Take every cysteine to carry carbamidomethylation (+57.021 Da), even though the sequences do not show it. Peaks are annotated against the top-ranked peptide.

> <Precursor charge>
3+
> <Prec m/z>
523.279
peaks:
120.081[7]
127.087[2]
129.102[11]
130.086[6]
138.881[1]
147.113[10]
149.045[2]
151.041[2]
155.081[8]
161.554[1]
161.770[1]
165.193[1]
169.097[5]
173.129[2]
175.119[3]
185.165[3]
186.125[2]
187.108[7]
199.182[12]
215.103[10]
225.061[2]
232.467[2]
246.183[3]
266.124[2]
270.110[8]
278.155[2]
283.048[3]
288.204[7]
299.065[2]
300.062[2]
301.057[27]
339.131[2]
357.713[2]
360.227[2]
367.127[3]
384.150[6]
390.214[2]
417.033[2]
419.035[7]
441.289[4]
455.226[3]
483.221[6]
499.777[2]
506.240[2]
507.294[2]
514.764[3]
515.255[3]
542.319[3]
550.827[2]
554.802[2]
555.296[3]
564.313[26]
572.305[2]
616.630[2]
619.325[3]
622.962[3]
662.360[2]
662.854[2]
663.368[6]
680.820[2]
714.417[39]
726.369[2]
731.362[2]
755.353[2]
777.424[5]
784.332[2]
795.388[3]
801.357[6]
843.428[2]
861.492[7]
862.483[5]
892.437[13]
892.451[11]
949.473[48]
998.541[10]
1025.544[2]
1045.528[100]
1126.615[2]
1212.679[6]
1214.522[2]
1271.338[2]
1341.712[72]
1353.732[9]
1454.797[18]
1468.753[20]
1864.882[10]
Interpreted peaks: 175.119 (y1) | 288.204 (y2) | 714.417 (y6) | 357.713 (y6 2+) | 861.492 (y7) | 998.541 (y8) | 499.777 (y8 2+) | 1126.615 (y9) | 1353.732 (y11) | 1468.753 (y12) | 215.103 (b2) | 554.802 (y9-H2O 2+) | 555.296 (y9-NH3 2+) | 619.325 (y10-NH3 2+) | 726.369 (y12-NH3 2+) | 187.108 (a2) | 120.081 (imm F)
Peptide candidates:
1. VDVQQHFPTVEIR - 99%
Mods: none | Explained intensity: 21% | Cleavages seen: 8 of 12 | Residues whose order the peaks leave open: V3-Q4, P8-E11

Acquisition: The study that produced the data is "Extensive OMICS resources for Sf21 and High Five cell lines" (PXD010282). Species listed for the study: Spodoptera frugiperda and Trichoplusia ni. Conditions of this sample: strain: High Five; material: cells; extract: tryptic peptides, high pH reversed-phase prefractionated; method: MaxQuant Andromeda peak list, HCD FTMS. The proteins had been digested by trypsin. Processing: isotope clusters collapsed and converted to charge 1; other peaks left as measured.